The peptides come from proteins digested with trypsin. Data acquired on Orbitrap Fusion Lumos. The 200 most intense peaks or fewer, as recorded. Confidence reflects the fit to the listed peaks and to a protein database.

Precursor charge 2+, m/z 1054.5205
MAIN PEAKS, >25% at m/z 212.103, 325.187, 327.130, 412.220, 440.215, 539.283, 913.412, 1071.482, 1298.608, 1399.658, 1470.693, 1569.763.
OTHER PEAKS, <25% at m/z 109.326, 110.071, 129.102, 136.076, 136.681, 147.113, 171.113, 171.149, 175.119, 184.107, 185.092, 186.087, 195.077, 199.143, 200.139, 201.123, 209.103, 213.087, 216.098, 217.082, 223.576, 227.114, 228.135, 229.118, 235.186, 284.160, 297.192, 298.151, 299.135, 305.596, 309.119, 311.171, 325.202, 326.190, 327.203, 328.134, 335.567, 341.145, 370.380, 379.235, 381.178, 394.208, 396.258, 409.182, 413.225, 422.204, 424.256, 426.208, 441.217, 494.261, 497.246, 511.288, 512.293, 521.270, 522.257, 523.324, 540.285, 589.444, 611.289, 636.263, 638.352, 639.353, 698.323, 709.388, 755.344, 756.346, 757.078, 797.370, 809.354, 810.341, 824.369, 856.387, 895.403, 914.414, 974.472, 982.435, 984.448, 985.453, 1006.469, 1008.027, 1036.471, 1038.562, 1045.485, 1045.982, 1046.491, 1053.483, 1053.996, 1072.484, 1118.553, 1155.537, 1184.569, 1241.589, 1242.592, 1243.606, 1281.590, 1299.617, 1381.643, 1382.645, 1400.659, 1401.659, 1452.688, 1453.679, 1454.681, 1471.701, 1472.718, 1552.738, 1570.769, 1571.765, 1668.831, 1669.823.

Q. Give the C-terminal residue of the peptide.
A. Alanine (A).

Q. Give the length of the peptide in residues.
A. A total of 23 residues.

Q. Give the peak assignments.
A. 440.215: b4; 327.130: b3; 539.283: b5; 412.220: a4; 325.187: internal-PNL; 1071.482: y12; 1298.608: y15; 1470.693: y17; 1569.763: y18; 212.103: internal-PN; 1399.658: y16; 913.412: y10; 1570.769: y18 13C; 638.352: b6; 1471.701: y17 13C; 424.256: internal-PNLV; 1072.484: y12 13C; 1400.659: y16 13C; 1299.617: y15 13C; 1241.589: y14; 441.217: b4 13C; 227.114: y2; 984.448: y11; 511.288: a5; 540.285: b5 13C; 213.087: b2; 709.388: b7; 497.246: y5; 1668.831: y19; 522.257: b5-NH3; 856.387: y9; 298.151: y3; 1452.688: y17-H2O; 1184.569: y13; 523.324: internal-PNLVV; 914.414: y10 13C; 639.353: b6 13C; 1669.823: y19 13C; 1382.645: y16-H2O 13C; 1242.592: y14 13C; 1381.643: y16-H2O; 755.344: y8; 985.453: y11 13C; 328.134: b3 13C; 1453.679: y17-H2O 13C; 209.103: y2-H2O; 426.208: y4; 1552.738: y18-NH3; 185.092: a2; 327.203: internal-NLV; 200.139: internal-NL-CO; 309.119: b3-H2O; 512.293: a5 13C; 611.289: y6; 228.135: internal-NL; 1454.681: y17-H2O 13C2; 409.182: y4-NH3; 756.346: y8 13C; 1571.765: y18 13C2; 698.323: y7; 171.149: internal-VV-CO; 110.071: immonium H; 1401.659: y16 13C2; 199.143: internal-VV; 1281.590: y15-NH3; 422.204: b4-H2O; 299.135: a3; 521.270: b5-H2O; 895.403: y10-H2O; 326.190: internal-PNL 13C; 195.077: b2-H2O; 184.107: internal-PN-CO; 413.225: a4 13C; 201.123: internal-IS; 171.113: internal-VA; 216.098: internal-TGG; 186.087: internal-NA

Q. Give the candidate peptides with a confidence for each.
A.
1. DPNLVVATGGISAGTGSNAQAHA, secure, 99%

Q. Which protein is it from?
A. SusC/RagA family protein (CTI16_01175, A0AAJ3RIA0), residues 803 to 825.

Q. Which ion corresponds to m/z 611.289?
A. The ion y6 accounts for m/z 611.289: the last 6 residues (NAQAHA), charge 1+.